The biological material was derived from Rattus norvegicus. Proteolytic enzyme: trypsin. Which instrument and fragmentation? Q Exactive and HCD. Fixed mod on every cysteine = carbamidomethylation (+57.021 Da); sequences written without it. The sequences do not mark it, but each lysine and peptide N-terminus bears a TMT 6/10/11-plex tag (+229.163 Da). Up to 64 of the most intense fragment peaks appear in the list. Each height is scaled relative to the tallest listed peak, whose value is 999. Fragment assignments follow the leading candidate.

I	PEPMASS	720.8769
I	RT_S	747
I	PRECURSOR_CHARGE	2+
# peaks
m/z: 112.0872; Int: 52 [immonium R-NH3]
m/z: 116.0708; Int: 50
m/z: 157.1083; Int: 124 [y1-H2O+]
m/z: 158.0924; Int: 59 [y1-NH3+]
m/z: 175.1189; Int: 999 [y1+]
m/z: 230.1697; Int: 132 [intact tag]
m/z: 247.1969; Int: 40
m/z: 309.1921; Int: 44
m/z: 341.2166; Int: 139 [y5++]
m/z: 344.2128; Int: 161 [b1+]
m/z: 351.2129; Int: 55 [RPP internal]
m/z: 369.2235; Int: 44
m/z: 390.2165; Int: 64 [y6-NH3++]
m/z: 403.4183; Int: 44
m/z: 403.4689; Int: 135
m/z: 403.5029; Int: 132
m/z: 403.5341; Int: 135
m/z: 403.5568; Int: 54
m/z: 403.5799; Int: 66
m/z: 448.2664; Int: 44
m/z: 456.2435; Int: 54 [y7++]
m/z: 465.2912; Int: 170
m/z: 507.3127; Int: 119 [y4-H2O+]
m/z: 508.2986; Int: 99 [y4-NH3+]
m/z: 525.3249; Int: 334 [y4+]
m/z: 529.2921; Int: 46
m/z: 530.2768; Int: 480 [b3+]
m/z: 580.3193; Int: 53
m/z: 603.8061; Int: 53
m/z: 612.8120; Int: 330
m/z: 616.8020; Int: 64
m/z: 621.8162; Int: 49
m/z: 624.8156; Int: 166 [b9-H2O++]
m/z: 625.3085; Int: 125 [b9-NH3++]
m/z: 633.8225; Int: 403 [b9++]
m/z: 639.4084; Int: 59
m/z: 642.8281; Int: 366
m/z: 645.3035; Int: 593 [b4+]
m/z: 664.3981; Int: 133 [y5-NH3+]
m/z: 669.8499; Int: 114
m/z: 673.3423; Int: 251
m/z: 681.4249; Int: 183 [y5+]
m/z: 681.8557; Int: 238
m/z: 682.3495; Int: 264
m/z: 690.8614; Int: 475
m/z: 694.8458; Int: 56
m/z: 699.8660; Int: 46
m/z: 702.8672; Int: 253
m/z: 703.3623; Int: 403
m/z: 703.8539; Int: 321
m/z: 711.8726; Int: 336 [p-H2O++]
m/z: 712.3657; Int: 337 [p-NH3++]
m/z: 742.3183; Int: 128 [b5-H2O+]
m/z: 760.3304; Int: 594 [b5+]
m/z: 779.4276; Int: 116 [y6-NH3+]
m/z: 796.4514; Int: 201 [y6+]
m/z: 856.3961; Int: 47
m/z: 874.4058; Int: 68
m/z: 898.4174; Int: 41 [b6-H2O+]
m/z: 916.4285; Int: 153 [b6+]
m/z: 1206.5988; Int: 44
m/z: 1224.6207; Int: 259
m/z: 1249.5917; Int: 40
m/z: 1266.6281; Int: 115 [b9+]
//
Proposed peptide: NADDDRPPRR, probability 0.99
Modified residues: only the fixed ones
Elemental formula: C55[13C]4H98N21[15N]O20
Theoretical neutral mass: 1439.7432 Da
Precursor error: -2.8 ppm
Share of listed intensity explained: 57%